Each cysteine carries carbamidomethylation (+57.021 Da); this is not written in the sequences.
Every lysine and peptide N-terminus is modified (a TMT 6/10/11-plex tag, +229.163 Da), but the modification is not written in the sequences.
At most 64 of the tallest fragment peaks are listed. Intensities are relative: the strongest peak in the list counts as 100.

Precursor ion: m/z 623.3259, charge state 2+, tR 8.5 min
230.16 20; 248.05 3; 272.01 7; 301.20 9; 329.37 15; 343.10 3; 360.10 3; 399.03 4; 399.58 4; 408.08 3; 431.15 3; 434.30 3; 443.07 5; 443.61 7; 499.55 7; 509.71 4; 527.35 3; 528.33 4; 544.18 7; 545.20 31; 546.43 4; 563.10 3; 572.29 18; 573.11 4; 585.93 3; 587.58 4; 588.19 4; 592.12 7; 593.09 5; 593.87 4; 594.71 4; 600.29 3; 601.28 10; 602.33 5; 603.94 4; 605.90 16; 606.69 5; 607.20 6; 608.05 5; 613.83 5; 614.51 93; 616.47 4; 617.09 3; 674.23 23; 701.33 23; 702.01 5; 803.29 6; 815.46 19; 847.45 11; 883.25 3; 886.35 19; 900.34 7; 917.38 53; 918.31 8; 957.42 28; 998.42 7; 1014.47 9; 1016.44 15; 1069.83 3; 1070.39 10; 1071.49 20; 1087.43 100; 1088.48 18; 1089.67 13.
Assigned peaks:
  360.10 y4
  431.15 y5
  545.20 y6
  674.23 y7
  803.29 y8
  917.38 y9
  572.29 b3
  701.33 b4
  815.46 b5
  886.35 b6
  957.42 b7
  1014.47 b8
  1071.49 b9
  272.01 y3-17
  343.10 y4-17
  900.34 y9-17
  301.20 a1
  614.51 parent-18^2
  573.11 b3 13C
  918.31 y9 13C
Top hit: VNEENAAGGR
Probability: 99%
Modified residues: only the fixed ones; Monoisotopic mass: 1244.6312 Da; Precursor error: +4.8 ppm; Explained intensity: 51%; Backbone bonds with an ion: 9 of 9; Precursor neutral mass: 1244.637 Da; Termini: one end was not made by the enzyme

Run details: Sample species: Escherichia coli. The sample: strain: DH5-alpha; material: cell lysate digest; medium: LB broth. Digestion enzyme: trypsin. The spectra come from Orbitrap Fusion, and fragmentation was by CID. MS2 resolution: low (0.5 m/z tolerance).